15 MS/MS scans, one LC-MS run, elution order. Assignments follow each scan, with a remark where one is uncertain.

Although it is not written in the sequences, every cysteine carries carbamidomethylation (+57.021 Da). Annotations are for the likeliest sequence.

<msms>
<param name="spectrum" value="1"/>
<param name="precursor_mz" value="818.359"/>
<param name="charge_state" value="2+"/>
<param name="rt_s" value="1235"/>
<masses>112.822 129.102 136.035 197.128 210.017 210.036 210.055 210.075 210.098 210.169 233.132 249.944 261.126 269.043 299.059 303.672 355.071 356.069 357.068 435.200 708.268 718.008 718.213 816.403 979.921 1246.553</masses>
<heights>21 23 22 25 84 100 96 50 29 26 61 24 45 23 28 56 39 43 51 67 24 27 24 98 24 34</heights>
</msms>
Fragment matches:
y3+ +CQK	435.200
y7+	816.403
y11+	1246.553
b2+ +M(ox)L	261.126
y1-H2O+	129.102
b2-CH4SO+	197.128
a2+	233.132
Top hit: M(ox)LENDNSPGQVCQK (90%)
Calculated mass: 1634.7029 Da; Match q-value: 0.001; Protein's organism: Dictyostelium discoideum

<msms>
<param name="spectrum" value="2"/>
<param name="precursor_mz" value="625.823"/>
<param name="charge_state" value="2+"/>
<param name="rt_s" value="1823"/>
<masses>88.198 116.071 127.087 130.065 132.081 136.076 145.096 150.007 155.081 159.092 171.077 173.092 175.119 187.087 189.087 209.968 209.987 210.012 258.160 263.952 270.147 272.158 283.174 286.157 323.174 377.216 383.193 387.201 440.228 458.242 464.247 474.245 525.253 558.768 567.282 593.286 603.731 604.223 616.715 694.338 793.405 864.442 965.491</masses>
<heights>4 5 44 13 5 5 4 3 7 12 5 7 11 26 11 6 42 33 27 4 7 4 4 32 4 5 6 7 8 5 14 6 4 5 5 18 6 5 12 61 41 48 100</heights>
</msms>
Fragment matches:
y1+ +R	175.119
y3+ +TT	377.216
y4+ +S	464.247
y5+ +E	593.286
y6+ +T	694.338
y7+ +V	793.405
y8+ +A	864.442
y9+ +T	965.491
b2+ +VW	286.157
b3+ +T	387.201
b4+ +A	458.242
y9-H2O++	474.245
y10-H2O++	567.282
b4-H2O+	440.228
a2+	258.160
TA-CO internal	145.096
TA-H2O internal	155.081
ST-H2O internal	171.077
TA internal	173.092
ST internal	189.087
TAV internal	272.158
immonium W	159.092
Top hit: VWTAVTESTTR (99%)
Calculated mass: 1249.6303 Da; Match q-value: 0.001; Protein's organism: Dictyostelium discoideum

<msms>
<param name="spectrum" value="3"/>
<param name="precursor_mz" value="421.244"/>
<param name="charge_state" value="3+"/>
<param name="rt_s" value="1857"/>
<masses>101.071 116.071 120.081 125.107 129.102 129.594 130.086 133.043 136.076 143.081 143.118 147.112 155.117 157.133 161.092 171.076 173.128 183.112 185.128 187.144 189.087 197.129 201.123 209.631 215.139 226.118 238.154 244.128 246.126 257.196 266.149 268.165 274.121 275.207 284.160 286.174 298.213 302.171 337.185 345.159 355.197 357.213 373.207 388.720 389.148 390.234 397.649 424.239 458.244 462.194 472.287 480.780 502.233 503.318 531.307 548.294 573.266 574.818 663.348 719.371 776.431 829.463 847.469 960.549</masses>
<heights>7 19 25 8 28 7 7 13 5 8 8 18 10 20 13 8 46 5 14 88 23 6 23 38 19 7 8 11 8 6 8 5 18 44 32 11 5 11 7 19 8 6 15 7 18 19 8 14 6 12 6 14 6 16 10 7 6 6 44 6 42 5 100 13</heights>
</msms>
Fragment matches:
y1+ +K	147.112
y2+ +K	275.207
y3+ +D	390.234
y4+ +I	503.318
y5+ +C	663.348
y6+ +L	776.431
y6++	388.720
y7+ +A	847.469
y7++	424.239
y8+ +I	960.549
y8++	480.780
y9++ +T	531.307
y10++ +S	574.818
b2+ +LS	201.123
b3+ +T	302.171
y1-H2O+	129.102
y1-NH3+	130.086
y2-H2O+	257.196
y2-NH3++	129.594
y3-NH3+	373.207
y7-H2O+	829.463
b2-H2O+	183.112
b3-H2O+	284.160
a2+	173.128
IA-CO internal	157.133
ST-CO internal	161.092
ST-H2O internal	171.076
IA internal	185.128
TI-CO internal	187.144
ST internal	189.087
TI-H2O internal	197.129
TI internal	215.139
DK internal	244.128
LC-CO internal	246.126
TIA-H2O internal	268.165
LC internal	274.121
TIA internal	286.174
IAL internal	298.213
ALC internal	345.159
IDK internal	357.213
CID internal	389.148
IALC internal	458.244
LCID internal	502.233
immonium C(cam)	133.043
Top hit: LSTIALCIDKK (99%)
Calculated mass: 1260.7112 Da; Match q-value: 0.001; Protein's organism: Dictyostelium discoideum

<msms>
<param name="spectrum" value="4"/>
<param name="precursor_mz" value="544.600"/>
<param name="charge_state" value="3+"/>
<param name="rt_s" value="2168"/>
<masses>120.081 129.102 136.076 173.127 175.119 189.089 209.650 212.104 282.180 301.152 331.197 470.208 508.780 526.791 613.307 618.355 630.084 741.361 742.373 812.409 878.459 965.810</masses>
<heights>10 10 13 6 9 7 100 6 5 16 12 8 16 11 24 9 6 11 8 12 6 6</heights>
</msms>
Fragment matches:
y1+ +R	175.119
y4+ +FYQ	613.307
y5+ +Q	741.361
y6+ +A	812.409
a2+	173.127
immonium F	120.081
immonium Y	136.076
Top hit: VTACTTSVAQFYQR (90%)
Calculated mass: 1630.7773 Da; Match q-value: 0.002; Protein's organism: Dictyostelium discoideum

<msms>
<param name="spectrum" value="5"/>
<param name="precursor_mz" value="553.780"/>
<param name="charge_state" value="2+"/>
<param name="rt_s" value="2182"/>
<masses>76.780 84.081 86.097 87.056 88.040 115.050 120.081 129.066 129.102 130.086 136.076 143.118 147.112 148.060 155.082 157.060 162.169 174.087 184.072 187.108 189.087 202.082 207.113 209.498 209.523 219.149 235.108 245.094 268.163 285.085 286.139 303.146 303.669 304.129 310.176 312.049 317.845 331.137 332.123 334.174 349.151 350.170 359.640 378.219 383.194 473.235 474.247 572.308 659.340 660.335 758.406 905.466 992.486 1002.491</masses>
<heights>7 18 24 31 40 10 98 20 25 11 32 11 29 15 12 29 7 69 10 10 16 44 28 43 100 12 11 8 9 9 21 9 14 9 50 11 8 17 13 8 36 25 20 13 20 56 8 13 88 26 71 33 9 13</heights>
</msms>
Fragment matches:
y1+ +K	147.112
y2+ +Y	310.176
y3+ +Y	473.235
y4+ +V	572.308
y5+ +S	659.340
y6+ +V	758.406
b2+ +NS	202.082
b3+ +F	349.151
y1-H2O+	129.102
y1-NH3+	130.086
b2-H2O+	184.072
b3-H2O+	331.137
b3-NH3+	332.123
a1+	87.056
a2+	174.087
VS internal	187.108
SF-CO internal	207.113
SF internal	235.108
SFV internal	334.174
SVY internal	350.170
immonium K-NH3	84.081
immonium F	120.081
immonium Y	136.076
Top hit: NSFVSVYYK (99%)
Calculated mass: 1105.5444 Da; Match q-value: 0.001; Protein's organism: Dictyostelium discoideum

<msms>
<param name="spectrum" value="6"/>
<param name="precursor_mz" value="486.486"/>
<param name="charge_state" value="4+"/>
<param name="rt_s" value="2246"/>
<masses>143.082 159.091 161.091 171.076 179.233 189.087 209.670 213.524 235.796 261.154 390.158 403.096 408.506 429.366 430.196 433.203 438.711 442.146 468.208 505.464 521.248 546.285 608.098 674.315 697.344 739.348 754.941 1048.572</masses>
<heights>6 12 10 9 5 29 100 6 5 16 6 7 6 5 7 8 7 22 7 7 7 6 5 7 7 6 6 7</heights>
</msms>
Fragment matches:
y2+ +NK	261.154
y5+ +LGD	546.285
b2+ +ST	189.087
b4+ +FP	433.203
b2-H2O+	171.076
a2+	161.091
PGTGAH internal	521.248
immonium W	159.091
Top hit: STFPGTGAHFAHWLGDNK (60%)

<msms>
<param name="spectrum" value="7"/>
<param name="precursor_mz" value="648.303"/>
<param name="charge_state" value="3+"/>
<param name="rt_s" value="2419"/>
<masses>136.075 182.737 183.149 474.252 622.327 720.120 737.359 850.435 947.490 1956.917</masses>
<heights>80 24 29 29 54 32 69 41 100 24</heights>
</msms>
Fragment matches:
y5+	622.327
y6+ +D	737.359
y7+ +L	850.435
y8+ +P	947.490
y8++	474.252
immonium Y	136.075
Top hit: TGEQTQMGYPLDNAVYR (90%)
Calculated mass: 1941.8891 Da; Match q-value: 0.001; Protein's organism: Dictyostelium discoideum

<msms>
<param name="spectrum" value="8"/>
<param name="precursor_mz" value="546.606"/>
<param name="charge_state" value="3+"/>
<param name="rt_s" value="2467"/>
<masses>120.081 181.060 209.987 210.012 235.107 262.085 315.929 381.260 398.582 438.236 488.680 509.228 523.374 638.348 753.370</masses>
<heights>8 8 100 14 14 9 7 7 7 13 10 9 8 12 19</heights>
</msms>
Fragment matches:
y4+	438.236
y6+ +SL	638.348
y7+ +D	753.370
b2+ +NM(ox)	262.085
immonium F	120.081
Top hit: NM(ox)ILHM(ox)IDSLGFSK (90%)
Calculated mass: 1636.7953 Da; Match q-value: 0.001; Protein's organism: Dictyostelium discoideum

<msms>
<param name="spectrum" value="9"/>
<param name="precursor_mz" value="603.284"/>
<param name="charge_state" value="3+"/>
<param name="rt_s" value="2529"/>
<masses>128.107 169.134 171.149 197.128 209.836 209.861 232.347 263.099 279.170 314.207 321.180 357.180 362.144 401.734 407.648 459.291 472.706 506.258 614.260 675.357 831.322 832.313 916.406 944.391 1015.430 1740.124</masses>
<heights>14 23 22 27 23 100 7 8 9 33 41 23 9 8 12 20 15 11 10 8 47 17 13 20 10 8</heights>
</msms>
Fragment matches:
y3+ +PVV	314.207
b5+	614.260
b7+ +CG	831.322
b8+ +I	944.391
b8++	472.706
b9+ +A	1015.430
b7-NH3++	407.648
a8+	916.406
Top hit: NRDNNCGIASSASFPVV (90%)
Calculated mass: 1806.8319 Da; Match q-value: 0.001; Protein's organism: Dictyostelium discoideum

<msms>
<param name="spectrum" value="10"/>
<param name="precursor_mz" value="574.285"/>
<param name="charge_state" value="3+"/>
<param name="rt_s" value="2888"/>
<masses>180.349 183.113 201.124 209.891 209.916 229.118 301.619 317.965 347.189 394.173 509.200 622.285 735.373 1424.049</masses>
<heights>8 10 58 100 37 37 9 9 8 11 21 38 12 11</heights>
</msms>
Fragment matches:
y3+ +CSK	394.173
y4+ +D	509.200
y5+ +I	622.285
y6+ +L	735.373
b2+ +DL	229.118
a2+	201.124
Top hit: DLVSLSEQNLIDCSK (90%)
Calculated mass: 1719.8349 Da; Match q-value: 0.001; Protein's organism: Dictyostelium discoideum

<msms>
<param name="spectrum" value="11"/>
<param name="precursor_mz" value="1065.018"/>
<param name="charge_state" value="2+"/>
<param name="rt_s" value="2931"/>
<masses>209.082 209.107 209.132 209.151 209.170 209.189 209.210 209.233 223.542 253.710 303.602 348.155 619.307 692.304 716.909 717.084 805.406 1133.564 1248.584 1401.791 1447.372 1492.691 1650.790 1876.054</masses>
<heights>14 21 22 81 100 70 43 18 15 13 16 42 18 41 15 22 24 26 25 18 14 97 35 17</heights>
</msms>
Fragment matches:
y6+	692.304
y7+ +I	805.406
y11+	1133.564
y12+ +D	1248.584
y14+ +PF	1492.691
y16+ +GT	1650.790
b3-H2O+	348.155
b6-H2O+	619.307
Top hit: TTYLGTPFDGSALIGTEEEK (90%)
Calculated mass: 2128.0212 Da; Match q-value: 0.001; Protein's organism: Dictyostelium discoideum

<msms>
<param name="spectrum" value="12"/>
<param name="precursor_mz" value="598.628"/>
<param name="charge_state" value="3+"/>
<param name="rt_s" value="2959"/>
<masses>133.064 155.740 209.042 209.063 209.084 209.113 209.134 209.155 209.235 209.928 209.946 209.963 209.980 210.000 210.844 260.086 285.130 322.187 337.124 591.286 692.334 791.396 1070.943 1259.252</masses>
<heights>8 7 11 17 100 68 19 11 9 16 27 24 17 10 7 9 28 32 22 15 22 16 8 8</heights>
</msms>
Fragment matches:
y2+ +FR	322.187
y5+ +GPD	591.286
y6+ +T	692.334
y7+ +V	791.396
b3+ +SGD	260.086
Top hit: SGDITGPDFIVTGPDFR (90%)
Calculated mass: 1792.8632 Da; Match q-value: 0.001; Protein's organism: Dictyostelium discoideum

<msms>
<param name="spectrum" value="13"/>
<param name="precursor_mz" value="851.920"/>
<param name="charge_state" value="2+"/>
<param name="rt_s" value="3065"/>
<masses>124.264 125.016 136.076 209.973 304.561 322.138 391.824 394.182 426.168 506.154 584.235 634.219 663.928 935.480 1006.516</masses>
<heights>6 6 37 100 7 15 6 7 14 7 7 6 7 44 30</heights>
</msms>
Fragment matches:
y8+	935.480
y9+ +A	1006.516
b3+ +SAY	322.138
b5+ +FD	584.235
YFD internal	426.168
immonium Y	136.076
Top hit: SAYFDIAPSDLTQFK (90%)
Calculated mass: 1701.8250 Da; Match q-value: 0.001; Protein's organism: Dictyostelium discoideum

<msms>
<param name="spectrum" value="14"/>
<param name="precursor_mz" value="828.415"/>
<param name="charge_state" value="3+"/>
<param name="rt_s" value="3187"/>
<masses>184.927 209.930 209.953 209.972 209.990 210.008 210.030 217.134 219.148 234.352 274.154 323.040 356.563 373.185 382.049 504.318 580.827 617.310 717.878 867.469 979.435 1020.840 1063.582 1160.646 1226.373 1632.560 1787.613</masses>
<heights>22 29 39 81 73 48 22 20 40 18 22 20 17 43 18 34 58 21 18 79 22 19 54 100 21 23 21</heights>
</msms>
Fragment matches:
y4+	504.318
y7+ +PEH	867.469
y10+ +PPV	1160.646
y10++	580.827
a2+	219.148
PGFA internal	373.185
PFPGFA internal	617.310
Top hit: VFDDETPFPGFAPPVPEHPLFK (60%)

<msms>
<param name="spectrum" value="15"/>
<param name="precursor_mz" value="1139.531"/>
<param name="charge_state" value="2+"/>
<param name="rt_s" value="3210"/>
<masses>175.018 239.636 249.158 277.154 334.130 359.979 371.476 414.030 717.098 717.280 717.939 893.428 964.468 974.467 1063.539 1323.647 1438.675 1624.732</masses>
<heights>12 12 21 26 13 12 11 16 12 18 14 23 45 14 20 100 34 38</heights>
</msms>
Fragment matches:
y9+	893.428
y10+ +A	964.468
y11+ +V	1063.539
y13+ +PY	1323.647
y14+ +D	1438.675
y16+ +GE	1624.732
b2+ +IY	277.154
a2+	249.158
Top hit: IYETFGEDPYVASMMGAAAVR (90%)
Calculated mass: 2277.0446 Da; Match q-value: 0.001; Protein's organism: Dictyostelium discoideum

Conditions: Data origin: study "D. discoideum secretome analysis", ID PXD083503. Sample origin: Dictyostelium discoideum. Experimental condition: material: culture supernatant (secretome); treatment: starvation; time: 6 h; medium: phosphate buffer-sorbitol with 100 µM CaCl2. The proteins underwent trypsin digestion. The instrument in this experiment was Q Exactive.